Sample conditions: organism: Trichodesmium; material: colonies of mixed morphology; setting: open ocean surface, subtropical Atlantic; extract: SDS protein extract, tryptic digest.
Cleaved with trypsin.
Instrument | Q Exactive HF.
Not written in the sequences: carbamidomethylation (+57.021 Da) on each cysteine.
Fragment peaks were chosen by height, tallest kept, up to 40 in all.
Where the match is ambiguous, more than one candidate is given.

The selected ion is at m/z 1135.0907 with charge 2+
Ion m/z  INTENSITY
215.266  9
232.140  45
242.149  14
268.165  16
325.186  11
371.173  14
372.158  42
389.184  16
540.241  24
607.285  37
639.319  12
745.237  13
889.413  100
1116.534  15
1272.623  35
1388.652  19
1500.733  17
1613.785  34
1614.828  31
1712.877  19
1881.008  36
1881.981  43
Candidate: QLM[Oxidation]PAVILN[Deamidated]GVQVPANPYDGR
Reliability: 90%
Mods: oxidation on M3 and deamidation on N9
Molecular formula: C100H161N27O31S
Calculated mass: 2268.1573 Da
Precursor error: +4.2 ppm
Bond coverage: 9 of 20
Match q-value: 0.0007
Neutral mass: 2268.167 Da
Explained peaks:
- 232.140: y2+
- 242.149: b2+
- 268.165: internal PAV
- 325.186: b3-CH4SO+
- 371.173: b3-H2O+
- 372.158: b3-NH3+
- 389.184: b3+
- 540.241: b5-NH3+
- 607.285: y5+
- 639.319: b6-NH3+
- 889.413: y8+
- 1116.534: y10+
- 1272.623: y12+
- 1500.733: y14+
- 1712.877: y16+
- 1881.008: y18+